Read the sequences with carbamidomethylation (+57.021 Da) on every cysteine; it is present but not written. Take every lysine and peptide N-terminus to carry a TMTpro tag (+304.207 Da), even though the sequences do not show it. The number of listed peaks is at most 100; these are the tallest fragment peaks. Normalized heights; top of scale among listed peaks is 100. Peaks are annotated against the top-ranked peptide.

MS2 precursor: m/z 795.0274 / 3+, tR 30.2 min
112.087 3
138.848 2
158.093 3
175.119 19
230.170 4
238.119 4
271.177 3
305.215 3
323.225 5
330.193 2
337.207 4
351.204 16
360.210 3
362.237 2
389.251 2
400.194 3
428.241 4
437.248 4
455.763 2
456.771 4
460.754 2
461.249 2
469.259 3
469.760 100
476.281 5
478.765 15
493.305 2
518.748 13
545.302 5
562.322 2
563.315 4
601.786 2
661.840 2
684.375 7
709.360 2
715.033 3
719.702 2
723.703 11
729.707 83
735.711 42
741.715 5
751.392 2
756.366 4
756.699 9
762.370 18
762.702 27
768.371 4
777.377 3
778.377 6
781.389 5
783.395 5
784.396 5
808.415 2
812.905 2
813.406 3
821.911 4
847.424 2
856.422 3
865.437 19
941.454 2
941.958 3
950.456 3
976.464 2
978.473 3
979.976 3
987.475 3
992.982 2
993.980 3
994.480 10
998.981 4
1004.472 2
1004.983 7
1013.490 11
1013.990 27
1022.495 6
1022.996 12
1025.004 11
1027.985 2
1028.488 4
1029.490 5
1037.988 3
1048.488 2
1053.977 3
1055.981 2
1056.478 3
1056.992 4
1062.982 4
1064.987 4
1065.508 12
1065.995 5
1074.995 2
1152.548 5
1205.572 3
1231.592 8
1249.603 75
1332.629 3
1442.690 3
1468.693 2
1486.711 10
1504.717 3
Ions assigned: 175.119 is y1 +R, 389.251 is y3 +TL, 563.315 is y5 +SS, 751.392 is y7 +ST, 808.415 is y8 +G, 865.437 is y9 +G, 994.480 is y10 +E, 1065.508 is y11 +A, 1152.548 is y12 +S, 1249.603 is y13 +P, 362.237 is b1 +G, 476.281 is b2 +N, 400.194 is b4++ +S(ph)R, 158.093 is y1-NH3, 271.177 is y2-NH3, 847.424 is y9-H2O, 976.464 is y10-H2O, 1048.488 is y11-NH3, 1231.592 is y13-H2O, 1332.629 is y14-H3PO4, 1486.711 is y16-H3PO4, 821.911 is y17-H3PO4++, 545.302 is b3-H3PO4, 351.204 is b4-H3PO4++, 428.241 is b6-H3PO4++, 518.748 is b7-H3PO4++, 1055.981 is b19-H3PO4++, 762.370 is prec-H3PO4+++, 112.087 is imm(R-NH3), 305.215 is cleaved tag, 762.702 is prec-H3PO4+++ isotope, 1056.478 is b19-H3PO4++ isotope
Assignment: GNS(ph)RPGT(ph)PSAEGGSTSSTLR (0.99)
Mods: phosphorylation on S3 and phosphorylation on T7
Elemental formula: C83[13C]7H154N28[15N]2O41P2
Matched intensity: 36%
Bonds covered: 13 of 19
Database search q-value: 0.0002
From protein: General transcription factor IIF subunit 1 (GTF2F1, P35269)
Position in protein: 383-402

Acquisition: The biological source of the sample is Homo sapiens. The sample: strain: HEC-50B; material: cells; time: 12 days culture; extract: phosphopeptides (Fe-NTA enrichment); mixed conditions: wild type and MAPK14 knockout, 2D monolayer and 3D spheroid; fraction: 3. Digest: trypsin. Mass spectrometer: Orbitrap Exploris 480. Fragmentation method: HCD.